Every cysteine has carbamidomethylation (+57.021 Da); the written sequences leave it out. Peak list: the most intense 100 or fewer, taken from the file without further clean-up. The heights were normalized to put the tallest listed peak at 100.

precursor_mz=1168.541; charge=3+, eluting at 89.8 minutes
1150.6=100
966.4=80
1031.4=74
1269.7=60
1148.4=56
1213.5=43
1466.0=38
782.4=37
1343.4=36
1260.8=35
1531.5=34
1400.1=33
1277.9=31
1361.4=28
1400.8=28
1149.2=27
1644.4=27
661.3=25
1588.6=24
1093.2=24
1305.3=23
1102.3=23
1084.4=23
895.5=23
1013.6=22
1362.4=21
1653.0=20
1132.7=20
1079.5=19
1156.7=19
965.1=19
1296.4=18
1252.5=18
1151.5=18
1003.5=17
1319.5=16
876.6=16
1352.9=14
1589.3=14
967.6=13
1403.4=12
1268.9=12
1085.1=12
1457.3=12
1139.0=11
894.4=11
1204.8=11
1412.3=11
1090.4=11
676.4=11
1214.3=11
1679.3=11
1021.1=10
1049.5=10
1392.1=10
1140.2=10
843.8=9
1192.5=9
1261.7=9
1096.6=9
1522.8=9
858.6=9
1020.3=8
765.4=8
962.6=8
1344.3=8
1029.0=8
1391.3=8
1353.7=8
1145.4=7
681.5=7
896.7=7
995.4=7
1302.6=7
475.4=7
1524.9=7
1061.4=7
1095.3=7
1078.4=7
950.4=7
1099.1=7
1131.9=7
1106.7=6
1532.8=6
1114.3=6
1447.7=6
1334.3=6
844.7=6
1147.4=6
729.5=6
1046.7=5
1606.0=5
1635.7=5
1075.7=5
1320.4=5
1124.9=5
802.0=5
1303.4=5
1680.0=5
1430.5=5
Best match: AQQDMMNMQLQQQNQHQNDLIALTNQYEK
Posterior probability: 0.99
Formula: C144H231N45O51S3
Share of listed intensity explained: 44%
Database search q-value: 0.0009
Protein's organism: Saccharomyces cerevisiae
Precursor neutral mass: 3502.601 Da
Stretches of unproven order: A1-Q2, Q3-D4, L10-Q11, N14-Q15, H16-N18, N25-E28
Explained peaks:
* 681.5 = y5
* 782.4 = y6
* 895.5 = y7
* 966.4 = y8
* 1079.5 = y9
* 1192.5 = y10
* 843.8 = y14++
* 965.1 = y16++
* 1029.0 = y17++
* 1093.2 = y18++
* 1277.9 = y21++
* 1343.4 = y22++
* 1400.1 = y23++
* 1466.0 = y24++
* 1531.5 = y25++
* 1653.0 = y27++
* 1102.3 = y27+++
* 950.4 = b8
* 1078.4 = b9
* 1319.5 = b11
* 1447.7 = b12
* 1099.1 = b18++
* 1156.7 = b19++
* 1269.7 = b21++
* 1305.3 = b22++
* 1412.3 = b24++
* 1679.3 = b28++
* 765.4 = y6-NH3
* 1532.8 = y13-NH3
* 1334.3 = y22-H2O++
* 1391.3 = y23-H2O++
* 1302.6 = b11-NH3
* 1260.8 = b21-H2O++
* 1352.9 = b23-H2O++
* 1403.4 = b24-H2O++
* 1606.0 = b27-H2O++
* 896.7 = y7 M+1
* 967.6 = y8 M+1
* 1303.4 = b11-NH3 M+1
* 1320.4 = b11 M+1

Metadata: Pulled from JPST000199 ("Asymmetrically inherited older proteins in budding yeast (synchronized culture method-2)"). The sample material stems from Saccharomyces cerevisiae. Conditions of this sample: run type: fraction series; material: daughter cells; time: one synchronized cell cycle from virgin G1 cells; fraction: 5. The proteins underwent trypsin digestion. Data were collected on LTQ Orbitrap. Expect fragment mass errors of up to 0.5 m/z.